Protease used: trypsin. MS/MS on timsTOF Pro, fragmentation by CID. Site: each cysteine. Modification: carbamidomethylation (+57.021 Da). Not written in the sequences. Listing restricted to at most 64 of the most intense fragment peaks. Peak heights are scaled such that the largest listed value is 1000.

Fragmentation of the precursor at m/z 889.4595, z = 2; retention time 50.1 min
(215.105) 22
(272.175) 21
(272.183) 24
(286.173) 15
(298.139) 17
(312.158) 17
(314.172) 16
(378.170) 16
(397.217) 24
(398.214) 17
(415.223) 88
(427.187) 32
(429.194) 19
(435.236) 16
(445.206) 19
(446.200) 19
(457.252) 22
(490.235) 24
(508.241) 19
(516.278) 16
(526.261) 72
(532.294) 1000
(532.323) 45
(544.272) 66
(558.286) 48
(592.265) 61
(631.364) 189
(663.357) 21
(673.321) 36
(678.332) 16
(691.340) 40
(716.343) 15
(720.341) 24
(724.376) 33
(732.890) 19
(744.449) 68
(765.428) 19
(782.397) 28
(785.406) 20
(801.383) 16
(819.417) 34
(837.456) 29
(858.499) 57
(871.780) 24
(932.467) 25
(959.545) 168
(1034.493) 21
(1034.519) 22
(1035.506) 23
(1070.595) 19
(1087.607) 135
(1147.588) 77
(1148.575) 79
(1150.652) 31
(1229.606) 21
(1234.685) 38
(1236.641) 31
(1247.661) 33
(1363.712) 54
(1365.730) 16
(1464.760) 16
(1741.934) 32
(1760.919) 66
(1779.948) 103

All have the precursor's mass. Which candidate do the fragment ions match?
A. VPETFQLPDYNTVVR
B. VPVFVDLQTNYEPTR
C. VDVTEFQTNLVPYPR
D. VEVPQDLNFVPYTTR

C, that is, VDVTEFQTNLVPYPR. Series b and y, matched ions: 0 for A, 0 for B, 17 for C and 0 for D.

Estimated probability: 0.99
Matched peaks: 272.175 y2; 435.236 y3; 532.294 y4; 631.364 y5; 744.449 y6; 858.499 y7; 959.545 y8; 1087.607 y9; 1234.685 y10; 1363.712 y11; 1464.760 y12; 732.890 y12^2; 215.105 b2; 314.172 b3; 415.223 b4; 544.272 b5; 691.340 b6; 1034.493 b9; 1147.588 b10; 1070.595 y9-NH3; 724.376 y12-NH3^2; 397.217 b4-H2O; 526.261 b5-H2O; 673.321 b6-H2O; 801.383 b7-H2O; 1229.606 b11-NH3; 286.173 a3; 378.170 int TEF; 457.252 int VPYP